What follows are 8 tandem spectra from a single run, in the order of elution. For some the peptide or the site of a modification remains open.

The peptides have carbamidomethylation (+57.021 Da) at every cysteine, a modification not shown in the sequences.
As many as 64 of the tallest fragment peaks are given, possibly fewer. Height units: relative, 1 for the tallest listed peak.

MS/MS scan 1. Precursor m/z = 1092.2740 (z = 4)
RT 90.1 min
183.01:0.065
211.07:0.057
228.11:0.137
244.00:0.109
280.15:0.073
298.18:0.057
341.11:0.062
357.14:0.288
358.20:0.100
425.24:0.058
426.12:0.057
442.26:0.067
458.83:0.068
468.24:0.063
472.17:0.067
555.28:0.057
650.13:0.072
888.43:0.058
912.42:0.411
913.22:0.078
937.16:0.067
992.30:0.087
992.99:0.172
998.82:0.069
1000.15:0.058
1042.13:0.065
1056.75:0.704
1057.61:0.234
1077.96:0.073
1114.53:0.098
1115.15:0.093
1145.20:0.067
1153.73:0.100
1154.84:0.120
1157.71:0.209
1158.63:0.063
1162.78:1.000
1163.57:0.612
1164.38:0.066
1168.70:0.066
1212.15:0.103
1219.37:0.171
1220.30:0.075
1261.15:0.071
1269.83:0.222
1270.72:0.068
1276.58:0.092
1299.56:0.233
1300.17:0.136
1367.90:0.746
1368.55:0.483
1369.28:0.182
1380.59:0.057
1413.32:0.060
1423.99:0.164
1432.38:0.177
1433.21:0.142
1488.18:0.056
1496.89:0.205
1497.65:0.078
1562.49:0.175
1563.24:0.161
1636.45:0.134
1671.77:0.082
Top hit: LNEIDFYEAFMEEPVTIPDKPNSEEEIVNFVEEHRR with an M+1 precursor
Confidence: tentative, 45%
Also possible: LNEIDFYEAFMEEPVTIPDKPNSEEEIVN[Deamidated]FVEEHRR [doubtful, 25%]; LNEIDFYEAFMEEPVTIPDKPN[Deamidated]SEEEIVNFVEEHRR [doubtful, 10%]
Protein: Calsequestrin-1 (CASQ1, P31415) | Neutral mass: 4365.067 Da (M+1 peak)
Fragment matches for the leading candidate: 468.24 is y3 | 650.13 is y10++ | 1056.75 is y17++ | 1162.78 is y19++ | 1219.37 is y20++ | 1269.83 is y21++ | 1367.90 is y23++ | 912.42 is y23+++ | 1432.38 is y24++ | 1496.89 is y25++ | 1562.49 is y26++ | 1042.13 is y26+++ | 1671.77 is y28++ | 1157.71 is y29+++ | 1212.15 is y30+++ | 1299.56 is y32+++ | 228.11 is b2 | 357.14 is b3 | 1168.70 is y9-NH3 | 1153.73 is y19-H2O++ | 211.07 is b2-NH3 | 442.26 is a4 | 992.30 is y25-H2O+++ or y16++ | 1114.53 is y18++ or y28+++ | 358.20 is b3 M+1

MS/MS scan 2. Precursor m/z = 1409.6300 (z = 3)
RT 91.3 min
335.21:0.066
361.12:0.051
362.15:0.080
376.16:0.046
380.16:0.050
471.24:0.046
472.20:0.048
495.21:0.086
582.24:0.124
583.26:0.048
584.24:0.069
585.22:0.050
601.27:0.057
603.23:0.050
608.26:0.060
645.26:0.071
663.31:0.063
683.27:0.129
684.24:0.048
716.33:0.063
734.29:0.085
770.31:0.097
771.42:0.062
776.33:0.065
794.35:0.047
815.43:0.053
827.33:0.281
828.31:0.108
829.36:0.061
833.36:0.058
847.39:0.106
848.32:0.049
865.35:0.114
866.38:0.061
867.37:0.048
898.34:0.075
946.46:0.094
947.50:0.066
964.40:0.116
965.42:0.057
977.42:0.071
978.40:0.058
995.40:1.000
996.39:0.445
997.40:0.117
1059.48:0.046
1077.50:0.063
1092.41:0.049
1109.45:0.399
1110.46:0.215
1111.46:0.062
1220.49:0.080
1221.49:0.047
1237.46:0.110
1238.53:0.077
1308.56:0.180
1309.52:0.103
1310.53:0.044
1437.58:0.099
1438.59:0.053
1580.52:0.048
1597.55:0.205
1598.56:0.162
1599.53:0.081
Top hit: MTFIDSVAVIQMNNLSTEDSGDFICEAQNPAGSTSCSTK with an M+1 precursor
Confidence: fairly confident, 85%
Also possible: MTFIDSVAVIQMNNLSTEDSGDFICEAQN[Deamidated]PAGSTSCSTK [doubtful, 5%]
The extra dalton could be deamidation or an isotope peak.
Intensity explained: 81% | Protein: Titin (TTN, Q8WZ42) | Neutral mass: 4225.868 Da (M+1 peak)
Fragment matches for the leading candidate: 335.21 is y3 | 495.21 is y4 | 582.24 is y5 | 683.27 is y6 | 770.31 is y7 | 827.33 is y8 | 898.34 is y9 | 995.40 is y10 | 1109.45 is y11 | 1237.46 is y12 | 1308.56 is y13 | 1437.58 is y14 | 1597.55 is y15 | 380.16 is b3 | 608.26 is b5 | 794.35 is b7 | 865.35 is b8 | 964.40 is b9 | 1077.50 is b10 | 977.42 is y10-H2O | 1092.41 is y11-NH3 | 1220.49 is y12-NH3 | 1580.52 is y15-NH3 | 362.15 is b3-H2O | 776.33 is b7-H2O | 847.39 is b8-H2O | 946.46 is b9-H2O | 583.26 is y5 M+1 | 684.24 is y6 M+1 | 771.42 is y7 M+1 | 828.31 is y8 M+1 | 848.32 is b8-H2O M+1 | 866.38 is b8 M+1 | 947.50 is b9-H2O M+1 | 965.42 is b9 M+1 | 996.39 is y10 M+1 | 1110.46 is y11 M+1 | 1221.49 is y12-NH3 M+1 | 1238.53 is y12 M+1 | 1309.52 is y13 M+1 | 1438.59 is y14 M+1 | 1598.56 is y15 M+1

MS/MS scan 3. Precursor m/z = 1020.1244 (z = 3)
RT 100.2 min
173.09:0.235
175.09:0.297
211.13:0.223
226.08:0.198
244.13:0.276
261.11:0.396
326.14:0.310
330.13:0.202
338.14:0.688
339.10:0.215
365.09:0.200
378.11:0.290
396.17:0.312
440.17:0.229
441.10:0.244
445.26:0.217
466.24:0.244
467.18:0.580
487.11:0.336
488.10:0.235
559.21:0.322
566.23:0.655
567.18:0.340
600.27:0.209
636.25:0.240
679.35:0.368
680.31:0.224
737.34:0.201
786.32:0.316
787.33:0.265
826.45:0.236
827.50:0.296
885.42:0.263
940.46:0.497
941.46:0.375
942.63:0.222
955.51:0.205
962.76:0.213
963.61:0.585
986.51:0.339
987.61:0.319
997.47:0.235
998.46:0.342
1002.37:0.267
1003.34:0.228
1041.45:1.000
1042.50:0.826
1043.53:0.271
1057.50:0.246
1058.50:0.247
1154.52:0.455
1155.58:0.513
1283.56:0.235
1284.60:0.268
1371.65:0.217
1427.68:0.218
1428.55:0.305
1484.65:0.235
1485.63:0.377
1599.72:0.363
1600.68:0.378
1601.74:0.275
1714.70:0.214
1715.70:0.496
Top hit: ENCTISWENPLDNGGSEITN[Deamidated]FIVEYR
Confidence: tentative, 50%
Also possible: ENCTISWENPLDN[Deamidated]GGSEITNFIVEYR [tentative, 40%]
These differ only in where the modification sits.
Protein: Titin (TTN, Q8WZ42) | Neutral mass: 3057.351 Da
Fragment matches for the leading candidate: 175.09 is y1 | 338.14 is y2 | 467.18 is y3 | 566.23 is y4 | 679.35 is y5 | 826.45 is y6 | 941.46 is y7 | 1042.50 is y8 | 1155.58 is y9 | 1284.60 is y10 | 1371.65 is y11 | 1428.55 is y12 | 1485.63 is y13 | 1599.72 is y14 | 1714.70 is y15 | 962.76 is y17++ | 244.13 is b2 | 226.08 is b2-H2O | 487.11 is b4-H2O | 600.27 is b5-H2O | 1002.37 is b8-H2O | 942.63 is y7 M+1 | 1043.53 is y8 M+1 | 1600.68 is y14 M+1

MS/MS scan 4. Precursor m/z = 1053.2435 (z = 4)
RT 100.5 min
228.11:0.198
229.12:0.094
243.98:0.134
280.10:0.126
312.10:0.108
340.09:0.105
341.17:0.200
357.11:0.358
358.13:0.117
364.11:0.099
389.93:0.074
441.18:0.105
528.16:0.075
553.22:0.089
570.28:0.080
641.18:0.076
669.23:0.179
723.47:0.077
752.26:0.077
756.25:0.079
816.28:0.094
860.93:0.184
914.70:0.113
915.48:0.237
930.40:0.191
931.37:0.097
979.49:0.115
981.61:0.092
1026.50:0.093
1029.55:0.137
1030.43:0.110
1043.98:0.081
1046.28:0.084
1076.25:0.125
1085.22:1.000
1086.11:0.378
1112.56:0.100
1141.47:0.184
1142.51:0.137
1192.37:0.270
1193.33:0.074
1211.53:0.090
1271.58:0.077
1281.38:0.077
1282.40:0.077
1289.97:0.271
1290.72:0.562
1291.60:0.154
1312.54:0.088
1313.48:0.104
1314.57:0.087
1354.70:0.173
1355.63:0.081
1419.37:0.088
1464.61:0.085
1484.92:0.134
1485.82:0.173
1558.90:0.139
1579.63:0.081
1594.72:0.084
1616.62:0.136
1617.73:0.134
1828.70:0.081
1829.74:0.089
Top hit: LNEIDFYEAFMEEPVTIPDKPN[Deamidated]SEEEIVNFVEEHR
Confidence: fairly confident, 85%
Also possible: n/a
Intensity explained: 50% | Protein: Calsequestrin-1 (CASQ1, P31415) | Neutral mass: 4208.945 Da
Fragment matches: 312.10 is y2 | 441.18 is y3 | 570.28 is y4 | 669.23 is y5 | 816.28 is y6 | 930.40 is y7 | 1029.55 is y8 | 1142.51 is y9 | 1271.58 is y10 | 1616.62 is y13 | 1828.70 is y15 | 1085.22 is y18++ | 1141.47 is y19++ | 1192.37 is y20++ | 1289.97 is y22++ | 1354.70 is y23++ | 1419.37 is y24++ | 1484.92 is y25++ | 228.11 is b2 | 357.11 is b3 | 553.22 is y4-NH3 | 340.09 is b3-NH3 | 358.13 is b3 M+1 | 931.37 is y7 M+1 | 1030.43 is y8 M+1 | 1617.73 is y13 M+1 | 1829.74 is y15 M+1

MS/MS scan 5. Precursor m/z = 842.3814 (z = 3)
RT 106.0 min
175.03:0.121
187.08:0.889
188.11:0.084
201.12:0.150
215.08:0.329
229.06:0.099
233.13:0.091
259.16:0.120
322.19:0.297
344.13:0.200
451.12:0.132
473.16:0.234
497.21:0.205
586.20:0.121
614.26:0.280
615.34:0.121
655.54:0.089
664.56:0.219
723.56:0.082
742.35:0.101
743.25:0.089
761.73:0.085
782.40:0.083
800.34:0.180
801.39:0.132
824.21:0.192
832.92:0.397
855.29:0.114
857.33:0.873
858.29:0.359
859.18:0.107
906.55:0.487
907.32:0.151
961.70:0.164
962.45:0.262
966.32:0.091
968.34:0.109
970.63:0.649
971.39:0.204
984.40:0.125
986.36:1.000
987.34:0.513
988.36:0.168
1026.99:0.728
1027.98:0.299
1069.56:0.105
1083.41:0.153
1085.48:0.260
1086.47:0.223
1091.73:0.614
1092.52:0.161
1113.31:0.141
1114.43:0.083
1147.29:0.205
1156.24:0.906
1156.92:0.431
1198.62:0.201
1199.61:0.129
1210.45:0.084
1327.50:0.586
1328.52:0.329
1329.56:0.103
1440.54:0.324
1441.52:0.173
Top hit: DVEELQFTVEDLVEGGEYEFR plus a sodium ion in place of a proton (+21.982 Da), site not determined
Confidence: fairly confident, 90%
Also possible: n/a
Protein: Titin (TTN, Q8WZ42) | Neutral mass: 2524.122 Da
Fragment matches: 175.03 is y1 | 322.19 is y2 | 451.12 is y3 | 614.26 is y4 | 800.34 is y6 | 857.33 is y7 | 986.36 is y8 | 1085.48 is y9 | 1198.62 is y10 | 832.92 is y14++ | 906.55 is y15++ | 970.63 is y16++ | 1026.99 is y17++ | 1091.73 is y18++ | 1156.24 is y19++ | 215.08 is b2 | 344.13 is b3 | 473.16 is b4 | 586.20 is b5 | 962.45 is b8 | 1327.50 is b11 | 664.56 is b11++ | 1440.54 is b12 | 968.34 is y8-H2O | 187.08 is a2 | 782.40 is y13++ or y6-H2O | 615.34 is y4 M+1 | 858.29 is y7 M+1 | 987.34 is y8 M+1 | 1086.47 is y9 M+1 | 1199.61 is y10 M+1 | 1328.52 is b11 M+1 | 1441.52 is b12 M+1

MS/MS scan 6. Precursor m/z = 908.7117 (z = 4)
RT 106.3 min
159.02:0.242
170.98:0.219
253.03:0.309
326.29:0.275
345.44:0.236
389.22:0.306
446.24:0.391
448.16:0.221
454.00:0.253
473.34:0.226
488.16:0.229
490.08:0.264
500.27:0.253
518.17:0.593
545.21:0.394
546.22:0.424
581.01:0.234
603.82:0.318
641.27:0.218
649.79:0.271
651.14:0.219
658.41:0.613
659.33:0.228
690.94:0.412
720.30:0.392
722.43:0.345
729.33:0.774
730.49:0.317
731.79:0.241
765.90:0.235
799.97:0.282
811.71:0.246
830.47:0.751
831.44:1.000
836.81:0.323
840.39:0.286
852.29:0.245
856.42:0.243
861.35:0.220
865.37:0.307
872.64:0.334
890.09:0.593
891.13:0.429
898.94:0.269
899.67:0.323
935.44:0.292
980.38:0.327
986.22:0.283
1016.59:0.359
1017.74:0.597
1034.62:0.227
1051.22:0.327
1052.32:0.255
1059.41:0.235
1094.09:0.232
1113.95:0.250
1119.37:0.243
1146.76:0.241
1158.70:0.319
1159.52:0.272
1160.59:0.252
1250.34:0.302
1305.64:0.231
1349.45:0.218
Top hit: SLDMAIDPDSLTYTVQHQVLGSDQWTALVTGLR with an M+1 precursor
Confidence: fairly confident, 90%
Also possible: n/a
Intensity explained: 26% | Protein: Striated muscle preferentially expressed protein kinase (SPEG, Q15772) | Neutral mass: 3630.818 Da (M+1 peak)
Fragment matches: 446.24 is y4 | 545.21 is y5 | 658.41 is y6 | 729.33 is y7 | 830.47 is y8 | 1016.59 is y9 | 872.64 is y16++ | 518.17 is b5 | 641.27 is y6-NH3 | 935.44 is b17-H2O++ | 159.02 is W immonium | 659.33 is y6 M+1 | 730.49 is y7 M+1

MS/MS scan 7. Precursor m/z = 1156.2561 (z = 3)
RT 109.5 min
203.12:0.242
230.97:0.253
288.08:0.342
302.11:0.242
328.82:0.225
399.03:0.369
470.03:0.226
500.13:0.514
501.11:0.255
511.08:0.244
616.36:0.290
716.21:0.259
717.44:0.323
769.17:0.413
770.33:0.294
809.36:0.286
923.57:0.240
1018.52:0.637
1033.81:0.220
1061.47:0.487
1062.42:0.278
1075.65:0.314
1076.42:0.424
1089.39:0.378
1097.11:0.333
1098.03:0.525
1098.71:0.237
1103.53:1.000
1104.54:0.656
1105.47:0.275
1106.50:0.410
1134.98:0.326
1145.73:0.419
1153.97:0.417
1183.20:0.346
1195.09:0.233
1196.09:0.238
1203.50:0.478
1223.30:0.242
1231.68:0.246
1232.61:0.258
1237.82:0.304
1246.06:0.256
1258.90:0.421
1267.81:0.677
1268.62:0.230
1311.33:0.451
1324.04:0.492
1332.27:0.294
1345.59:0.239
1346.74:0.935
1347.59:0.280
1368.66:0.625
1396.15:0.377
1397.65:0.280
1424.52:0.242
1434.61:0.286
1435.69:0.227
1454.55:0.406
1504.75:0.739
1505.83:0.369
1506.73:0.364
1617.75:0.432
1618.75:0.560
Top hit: ETADTDTAEQVIASFR[Deamidated]ILASDKPYILAEELR
Confidence: tentative, 40%
Also possible: n/a
Neutral mass: 3465.746 Da
Fragment matches: 288.08 is y2 | 1103.53 is y9 | 1231.68 is y10 | 616.36 is y10++ | 1346.74 is y11 | 717.44 is y12++ | 1504.75 is y13 | 1617.75 is y14 | 809.36 is y14++ | 1018.52 is y17++ | 1097.11 is y19++ | 1153.97 is y20++ | 1203.50 is y21++ | 1618.75 is y29++ | 230.97 is b2 | 302.11 is b3 | 1345.59 is b13 | 500.13 is b5-H2O | 716.21 is b7-H2O | 203.12 is a2 | 1061.47 is y18++ or b20++ | 1104.54 is y9 M+1 | 1347.59 is y11 M+1 | 1505.83 is y13 M+1

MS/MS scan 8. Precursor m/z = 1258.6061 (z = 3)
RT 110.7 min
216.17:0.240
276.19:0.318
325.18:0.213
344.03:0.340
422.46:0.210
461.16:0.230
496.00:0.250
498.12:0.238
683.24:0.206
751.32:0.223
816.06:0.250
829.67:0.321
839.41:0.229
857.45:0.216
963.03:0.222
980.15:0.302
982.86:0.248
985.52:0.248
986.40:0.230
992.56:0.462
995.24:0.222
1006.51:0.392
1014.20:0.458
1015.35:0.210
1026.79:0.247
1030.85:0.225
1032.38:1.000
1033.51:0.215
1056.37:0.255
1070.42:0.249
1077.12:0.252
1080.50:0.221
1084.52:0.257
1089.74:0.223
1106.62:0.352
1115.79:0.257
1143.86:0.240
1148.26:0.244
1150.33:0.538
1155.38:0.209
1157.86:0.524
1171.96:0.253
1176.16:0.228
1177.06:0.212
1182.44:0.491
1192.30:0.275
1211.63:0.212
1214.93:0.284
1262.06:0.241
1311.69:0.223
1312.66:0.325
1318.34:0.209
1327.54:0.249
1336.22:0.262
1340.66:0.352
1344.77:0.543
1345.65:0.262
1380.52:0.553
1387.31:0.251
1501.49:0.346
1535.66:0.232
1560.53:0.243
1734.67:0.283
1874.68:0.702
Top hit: WEN[Deamidated]PLMGWASTADPLSNMVLTFSTKEDAVSFAEK
Confidence: doubtful, 30%
Also possible: WENPLMGWASTADPLSNMVLTFSTKEDAVSFAEK with an M+1 precursor [doubtful, 10%]
The extra dalton could be deamidation or an isotope peak.
Neutral mass: 3772.796 Da
Fragment matches for the leading candidate: 276.19 is y2 | 751.32 is y7 | 1311.69 is y12 | 1157.86 is y21++ | 1344.77 is y25++ | 1380.52 is y26++ | 982.86 is y27+++ | 1501.49 is y28++ | 216.17 is b3++ | 1106.62 is y10-NH3 | 1327.54 is b12-H2O

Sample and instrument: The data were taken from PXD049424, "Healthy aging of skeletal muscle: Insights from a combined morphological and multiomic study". Organism of origin: Homo sapiens. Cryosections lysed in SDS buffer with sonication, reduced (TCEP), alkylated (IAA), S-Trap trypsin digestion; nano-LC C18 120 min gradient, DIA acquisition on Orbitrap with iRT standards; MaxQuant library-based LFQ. Recorded for this sample: material: skeletal muscle biopsy; clinical group: healthy (no neuromuscular disorder); extract: whole tissue protein lysate, tryptic digest. Digested with trypsin. The measurements used Orbitrap Fusion Lumos as the mass spectrometer and HCD for fragmentation. Expect fragment mass errors of up to 0.5 m/z.